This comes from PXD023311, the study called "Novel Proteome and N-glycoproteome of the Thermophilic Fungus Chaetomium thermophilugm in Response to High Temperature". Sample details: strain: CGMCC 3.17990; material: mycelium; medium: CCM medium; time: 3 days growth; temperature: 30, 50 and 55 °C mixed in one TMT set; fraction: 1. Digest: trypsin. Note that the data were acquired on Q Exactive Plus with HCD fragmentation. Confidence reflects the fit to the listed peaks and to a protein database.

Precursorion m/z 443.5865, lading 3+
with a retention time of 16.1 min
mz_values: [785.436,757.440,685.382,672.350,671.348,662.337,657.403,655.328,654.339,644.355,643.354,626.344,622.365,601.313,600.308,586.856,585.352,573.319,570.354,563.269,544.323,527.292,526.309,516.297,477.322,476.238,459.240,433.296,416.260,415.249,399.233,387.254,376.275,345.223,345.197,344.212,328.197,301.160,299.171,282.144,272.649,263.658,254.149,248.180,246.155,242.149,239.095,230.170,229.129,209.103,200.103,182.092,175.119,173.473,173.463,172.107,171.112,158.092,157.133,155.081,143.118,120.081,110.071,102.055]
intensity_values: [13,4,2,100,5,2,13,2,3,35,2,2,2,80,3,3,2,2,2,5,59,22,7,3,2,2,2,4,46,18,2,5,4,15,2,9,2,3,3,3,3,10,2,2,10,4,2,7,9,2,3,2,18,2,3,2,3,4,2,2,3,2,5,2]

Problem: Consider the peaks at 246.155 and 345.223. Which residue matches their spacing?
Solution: A gap of 99.068 fits valine (V), residue mass 99.068.

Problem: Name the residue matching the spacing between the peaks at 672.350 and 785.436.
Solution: Observed 113.086, residue mass 113.084, matched to leucine or isoleucine (L/I).

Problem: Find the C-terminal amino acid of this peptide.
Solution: Residue: arginine (R).

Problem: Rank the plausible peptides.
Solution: [+229.1629]-NAEGAIQAVAR (near certain)

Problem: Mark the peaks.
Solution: 672.350 [b5]; 601.313 [b4]; 544.323 [y5]; 416.260 [y4]; 644.355 [a5]; 527.292 [y5-NH3]; 415.249 [b2]; 175.119 [y1]; 345.223 [y3]; 785.436 [b6]; 657.403 [y6]; 246.155 [y2]; 229.129 [y2-NH3]; 344.212 [b1]; 230.170 [intact tag]; 387.254 [a2]; 242.149 [int(IQ)]; 158.092 [y1-NH3]; 757.440 [a6]; 654.339 [b5-H2O]; 200.103 [int(QA)]; 299.171 [int(QAV)]; 516.297 [a3]; 171.112 [int(AV)]; 143.118 [int(AV-CO)]; 573.319 [a4]; 328.197 [y3-NH3]; 102.055 [Imm-E]; 399.233 [y4-NH3]; 172.107 [int(QA-CO)]; 655.328 [b5-NH3]

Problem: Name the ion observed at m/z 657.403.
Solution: What appears at m/z 657.403 is y6, namely the last 6 residues (IQAVAR), charge 1+.